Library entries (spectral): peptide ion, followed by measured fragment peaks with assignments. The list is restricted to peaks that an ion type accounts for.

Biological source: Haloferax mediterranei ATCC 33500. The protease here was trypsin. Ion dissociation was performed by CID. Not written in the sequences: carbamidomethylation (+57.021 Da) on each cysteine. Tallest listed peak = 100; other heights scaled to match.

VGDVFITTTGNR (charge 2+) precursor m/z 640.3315
mz[72.08] = 96 imm V
mz[120.08] = 58 imm F
mz[129.10] = 28 a2
mz[272.12] = 100 b3
mz[343.20] = 41 a4
mz[360.23] = 25 internal VFI
mz[371.19] = 46 b4
mz[419.19] = 24 internal GDVF
mz[447.23] = 27 y4
mz[518.26] = 37 b5
mz[548.28] = 26 y5
mz[631.34] = 43 b6
mz[649.33] = 99 y6
mz[732.40] = 21 b7
mz[762.41] = 83 y7
mz[815.42] = 21 b8-18
mz[909.48] = 72 y8
Confidence: probable